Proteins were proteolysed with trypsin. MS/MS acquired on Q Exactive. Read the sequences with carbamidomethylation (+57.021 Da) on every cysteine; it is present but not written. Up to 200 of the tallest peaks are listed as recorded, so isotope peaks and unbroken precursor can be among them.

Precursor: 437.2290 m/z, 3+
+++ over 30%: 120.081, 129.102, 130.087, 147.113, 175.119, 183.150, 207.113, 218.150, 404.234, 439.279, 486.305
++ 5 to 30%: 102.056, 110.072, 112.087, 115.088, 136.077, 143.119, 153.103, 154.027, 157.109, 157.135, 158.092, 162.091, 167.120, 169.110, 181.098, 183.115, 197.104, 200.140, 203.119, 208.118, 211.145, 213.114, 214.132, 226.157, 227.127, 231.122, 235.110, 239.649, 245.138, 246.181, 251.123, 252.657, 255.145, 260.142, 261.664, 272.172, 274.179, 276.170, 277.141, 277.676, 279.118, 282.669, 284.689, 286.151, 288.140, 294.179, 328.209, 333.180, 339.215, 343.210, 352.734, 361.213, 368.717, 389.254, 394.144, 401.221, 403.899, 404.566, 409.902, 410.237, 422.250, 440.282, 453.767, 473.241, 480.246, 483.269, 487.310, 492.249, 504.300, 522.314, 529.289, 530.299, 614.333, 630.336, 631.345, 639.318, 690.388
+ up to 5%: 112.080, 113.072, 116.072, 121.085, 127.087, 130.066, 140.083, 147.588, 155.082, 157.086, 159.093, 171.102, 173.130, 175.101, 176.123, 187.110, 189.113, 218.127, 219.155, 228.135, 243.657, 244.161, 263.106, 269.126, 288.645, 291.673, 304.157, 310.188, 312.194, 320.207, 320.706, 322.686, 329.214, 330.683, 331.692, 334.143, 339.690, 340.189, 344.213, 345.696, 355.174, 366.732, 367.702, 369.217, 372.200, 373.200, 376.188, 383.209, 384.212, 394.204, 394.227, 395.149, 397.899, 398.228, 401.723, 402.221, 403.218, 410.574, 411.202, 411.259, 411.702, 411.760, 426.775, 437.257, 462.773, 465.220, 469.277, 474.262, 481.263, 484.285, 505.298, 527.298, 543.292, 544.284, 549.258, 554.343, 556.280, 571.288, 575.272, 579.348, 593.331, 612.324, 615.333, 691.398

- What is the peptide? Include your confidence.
  - RGPKT[Phospho]PIFDAK 99%

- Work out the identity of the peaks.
  112.09 [imm(R-NH3)]; 120.08 [imm(F)]; 121.09 [imm(F) isotope]; 129.10 [y1-H2O+]; 130.09 [y1-NH3+]; 147.11 [y1+]; 197.10 [b2-NH3+]; 200.14 [y2-H2O+]; 214.13 [b2+]; 218.15 [y2+]; 219.16 [y2+ isotope]; 261.66 [b5-H3PO4++]; 310.19 [b6-H3PO4++]; 333.18 [y3+]; 334.14 [internal FDA]; 345.70 [y6++]; 366.73 [b7-H3PO4++]; 376.19 [internal IFD]; 422.25 [b4-NH3+]; 439.28 [b4+]; 440.28 [b4+ isotope]; 473.24 [internal PIFD]; 480.25 [y4+]; 522.31 [b5-H3PO4+]; 593.33 [y5+]; 690.39 [y6+]

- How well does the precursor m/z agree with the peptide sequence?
  The theoretical m/z is 437.2270, which gives an error of +4.6 ppm.

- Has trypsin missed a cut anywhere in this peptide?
  The peptide has 2, after R1 and K4.

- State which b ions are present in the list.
  b2 and b4.

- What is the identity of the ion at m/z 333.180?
  Peak at m/z 333.180, assigned y3+: the last 3 residues (DAK), charge 1+.